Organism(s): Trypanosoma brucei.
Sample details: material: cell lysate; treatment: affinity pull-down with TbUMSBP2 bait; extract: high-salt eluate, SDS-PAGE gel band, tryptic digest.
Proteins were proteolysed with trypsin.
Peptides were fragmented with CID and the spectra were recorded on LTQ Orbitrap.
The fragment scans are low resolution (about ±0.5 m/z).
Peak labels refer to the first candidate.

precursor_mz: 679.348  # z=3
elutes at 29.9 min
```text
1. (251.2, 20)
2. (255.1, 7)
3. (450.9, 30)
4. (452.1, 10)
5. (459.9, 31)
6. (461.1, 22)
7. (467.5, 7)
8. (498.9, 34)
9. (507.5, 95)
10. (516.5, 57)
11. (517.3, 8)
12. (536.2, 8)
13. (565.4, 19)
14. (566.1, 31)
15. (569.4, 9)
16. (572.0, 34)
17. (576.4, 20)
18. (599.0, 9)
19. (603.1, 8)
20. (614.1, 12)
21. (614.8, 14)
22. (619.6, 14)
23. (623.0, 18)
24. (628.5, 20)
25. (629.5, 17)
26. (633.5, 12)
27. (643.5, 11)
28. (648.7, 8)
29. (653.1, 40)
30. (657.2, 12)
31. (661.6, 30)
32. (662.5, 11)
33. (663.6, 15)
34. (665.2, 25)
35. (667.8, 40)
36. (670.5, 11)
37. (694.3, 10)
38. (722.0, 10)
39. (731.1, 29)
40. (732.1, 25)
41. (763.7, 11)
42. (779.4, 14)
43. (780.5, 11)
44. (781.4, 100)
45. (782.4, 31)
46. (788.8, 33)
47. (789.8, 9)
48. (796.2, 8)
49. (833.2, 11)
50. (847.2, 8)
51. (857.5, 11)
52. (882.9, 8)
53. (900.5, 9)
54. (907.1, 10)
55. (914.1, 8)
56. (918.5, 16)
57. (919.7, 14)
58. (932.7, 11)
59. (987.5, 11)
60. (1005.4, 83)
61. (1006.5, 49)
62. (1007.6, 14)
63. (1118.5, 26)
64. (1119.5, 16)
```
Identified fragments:
- y8(2+), 459.9
- b4, 461.1
- b14(3+), 467.5
- y9(2+), 516.5
- y4, 536.2
- y16(3+), 572.0
- b12(2+), 628.5
- y12(2+), 653.1
- y6, 694.3
- y14(2+), 731.1
- y7, 781.4
- y7 M+1, 782.4
- y15(2+), 788.8
- y8-H2O, 900.5
- y8, 918.5
- b10, 1005.4
- b10 M+1, 1006.5
- b11, 1118.5
- b11 M+1, 1119.5
Likeliest peptide: [Gln->pyro-Glu]-QLVHDGVSADLHSGTYVVR (confidence 0.99)
Modifications: cyclisation to pyroglutamate on the N-terminus; Calculated monoisotopic mass: 2035.0123 Da; Share of listed intensity explained: 46%; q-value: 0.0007; Protein: Eukaryotic translation initiation factor 3 subunit L (Tb10.70.2570, Q38BD7); Taxon: Trypanosoma brucei; Precursor neutral mass: 2035.022 Da